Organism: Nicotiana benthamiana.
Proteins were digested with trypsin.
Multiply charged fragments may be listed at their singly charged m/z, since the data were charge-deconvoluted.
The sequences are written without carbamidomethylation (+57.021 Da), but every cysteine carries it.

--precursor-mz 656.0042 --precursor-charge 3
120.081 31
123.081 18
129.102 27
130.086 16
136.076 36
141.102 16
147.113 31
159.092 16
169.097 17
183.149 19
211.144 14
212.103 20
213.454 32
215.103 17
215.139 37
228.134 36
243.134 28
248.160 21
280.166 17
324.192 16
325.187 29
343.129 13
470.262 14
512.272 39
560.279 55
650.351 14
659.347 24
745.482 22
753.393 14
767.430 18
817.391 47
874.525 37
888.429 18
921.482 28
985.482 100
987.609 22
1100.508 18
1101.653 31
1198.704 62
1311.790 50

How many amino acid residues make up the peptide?
It has 17 residues.

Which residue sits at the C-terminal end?
The residue is lysine (K).

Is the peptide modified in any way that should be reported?
Yes, this peptide has oxidation on M14 and oxidation to kynurenine on W16.

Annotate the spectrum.
120.081 imm. F; 129.102 y1-H2O; 130.086 y1-NH3; 147.113 y1; 159.092 imm. W; 169.097 y2(2+); 215.139 a2; 243.134 b2; 324.192 b3-H2O; 325.187 int VQP; 470.262 b4; 512.272 int PTVVD; 650.351 b6-H2O; 753.393 y6-CH4SO; 767.430 b7; 817.391 y6; 888.429 y7; 921.482 y8-CH4SO; 985.482 y8; 1100.508 y9

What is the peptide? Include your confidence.
  EIVQPTVVDPASFM(ox)VW(kyn)K | strong, 85%
  something else | very weak, 15%

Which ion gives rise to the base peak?
m/z 985.482 is due to y8, that is, the last 8 residues (PASFMVWK), charge 1+.

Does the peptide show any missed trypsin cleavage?
Count: 0.

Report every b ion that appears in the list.
b2, b4 and b7.